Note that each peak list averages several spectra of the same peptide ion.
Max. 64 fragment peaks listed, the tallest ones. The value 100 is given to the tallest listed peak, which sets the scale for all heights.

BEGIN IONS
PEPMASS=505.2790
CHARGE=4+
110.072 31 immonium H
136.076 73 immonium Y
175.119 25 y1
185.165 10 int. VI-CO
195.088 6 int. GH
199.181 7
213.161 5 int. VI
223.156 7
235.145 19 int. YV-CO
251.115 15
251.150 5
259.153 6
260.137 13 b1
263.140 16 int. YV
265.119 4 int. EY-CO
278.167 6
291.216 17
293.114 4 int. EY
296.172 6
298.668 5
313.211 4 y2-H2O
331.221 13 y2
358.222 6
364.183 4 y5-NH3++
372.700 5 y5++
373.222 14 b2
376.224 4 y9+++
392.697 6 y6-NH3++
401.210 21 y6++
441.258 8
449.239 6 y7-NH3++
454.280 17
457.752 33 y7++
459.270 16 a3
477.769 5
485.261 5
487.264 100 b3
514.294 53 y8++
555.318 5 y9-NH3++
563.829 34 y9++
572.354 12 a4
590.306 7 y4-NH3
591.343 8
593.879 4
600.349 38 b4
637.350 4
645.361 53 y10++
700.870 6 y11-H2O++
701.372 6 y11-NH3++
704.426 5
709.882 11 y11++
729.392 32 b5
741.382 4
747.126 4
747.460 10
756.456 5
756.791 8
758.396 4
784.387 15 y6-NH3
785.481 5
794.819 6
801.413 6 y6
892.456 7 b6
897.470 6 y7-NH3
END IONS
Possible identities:
#1 [+144.1021]-DLNIEYVIIGHFERR: almost certain, 99%
Chemical formula: C89[13C]3H144N25[15N]O25
Theoretical neutral mass: 2017.0867 Da
Source protein: Triosephosphate isomerase (TPI, Q7KQM0)
Organism: Plasmodium falciparum
Residues the ladder does not order: H11-E13

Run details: The sample was taken from Plasmodium falciparum. Fragmentation technique: HCD.